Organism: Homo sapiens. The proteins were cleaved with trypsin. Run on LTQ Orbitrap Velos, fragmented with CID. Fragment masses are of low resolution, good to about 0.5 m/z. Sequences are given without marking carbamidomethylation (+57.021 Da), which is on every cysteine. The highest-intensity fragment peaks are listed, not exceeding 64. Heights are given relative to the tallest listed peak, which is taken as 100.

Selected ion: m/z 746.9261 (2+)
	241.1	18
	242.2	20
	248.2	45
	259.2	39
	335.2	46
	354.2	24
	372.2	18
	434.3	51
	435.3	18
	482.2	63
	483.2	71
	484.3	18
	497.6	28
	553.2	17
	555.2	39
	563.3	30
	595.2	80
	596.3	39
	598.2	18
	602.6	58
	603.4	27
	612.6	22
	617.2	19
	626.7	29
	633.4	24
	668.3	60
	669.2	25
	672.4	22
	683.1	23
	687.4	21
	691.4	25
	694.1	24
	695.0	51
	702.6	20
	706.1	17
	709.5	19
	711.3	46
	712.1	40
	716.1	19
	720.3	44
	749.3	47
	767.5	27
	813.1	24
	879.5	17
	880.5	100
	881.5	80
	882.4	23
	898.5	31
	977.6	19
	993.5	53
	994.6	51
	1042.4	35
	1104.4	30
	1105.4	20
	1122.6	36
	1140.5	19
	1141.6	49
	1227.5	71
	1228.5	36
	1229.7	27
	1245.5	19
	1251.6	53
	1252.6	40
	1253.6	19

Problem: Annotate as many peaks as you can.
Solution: 248.2 is y2+ +PK(+4) | 335.2 is y3+ +S | 434.3 is y4+ +V | 563.3 is y5+ +E | 691.4 is y6+ +Q | 880.5 is y8+ +K(+4)G | 993.5 is y9+ +L | 497.6 is y9++ | 1122.6 is y10+ +E | 1251.6 is y11+ +E | 683.1 is y12++ +I | 242.2 is b2+ +QI | 1245.5 is b11+ | 354.2 is b3-NH3+ | 482.2 is b4-H2O+ | 483.2 is b4-NH3+ | 595.2 is b5-H2O+ | 1140.5 is b10-H2O+ | 435.3 is y4+ 13C | 484.3 is b4-NH3+ 13C | 596.3 is b5-H2O+ 13C | 1252.6 is y11+ 13C

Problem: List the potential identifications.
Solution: QIEELK(+4)GQEVSPK(+4)
Conf.: almost certain, 99%
Other possibilities: none

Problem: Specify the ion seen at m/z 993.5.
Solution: Ion: y9+. m/z: 993.5. Corresponds to the last 9 residues (LKGQEVSPK), charge 1+.

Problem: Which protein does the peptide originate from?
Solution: Ubiquitin carboxyl-terminal hydrolase isozyme L1 (UCHL1, P09936), residues 66 to 78.

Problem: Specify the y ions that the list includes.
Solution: y2, y3, y4, y5, y6, y8, y9, y10, y11 and y12.